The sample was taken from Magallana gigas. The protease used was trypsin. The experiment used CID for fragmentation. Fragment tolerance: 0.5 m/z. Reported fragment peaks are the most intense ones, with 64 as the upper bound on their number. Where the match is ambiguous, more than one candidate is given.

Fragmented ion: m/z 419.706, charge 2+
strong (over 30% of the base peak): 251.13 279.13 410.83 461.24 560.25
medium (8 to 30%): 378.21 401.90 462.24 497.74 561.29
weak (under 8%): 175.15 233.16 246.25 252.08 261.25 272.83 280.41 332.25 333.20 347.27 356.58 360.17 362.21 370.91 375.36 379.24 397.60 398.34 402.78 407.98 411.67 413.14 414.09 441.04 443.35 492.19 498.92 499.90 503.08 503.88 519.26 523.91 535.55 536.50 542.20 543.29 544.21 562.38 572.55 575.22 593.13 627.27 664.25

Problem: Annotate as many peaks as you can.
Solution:
mz,ion
560.25,y5
410.83,parent-H2O++
461.24,y4
279.13,b2
251.13,a2
378.21,b3
561.29,y5 M+1
462.24,y4 M+1
347.27,y3
360.17,b3-H2O
543.29,y5-NH3
492.19,b4
246.25,y2
664.25,b6
542.20,y5-H2O
593.13,b5
362.21,y6++
175.15,y1
379.24,b3 M+1
544.21,y5-NH3 M+1

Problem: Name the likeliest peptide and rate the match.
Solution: DYVNTAR (99%)

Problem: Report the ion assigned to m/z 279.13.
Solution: The peak at m/z 279.13 belongs to b2, i.e. the first 2 residues (DY), charge 1+.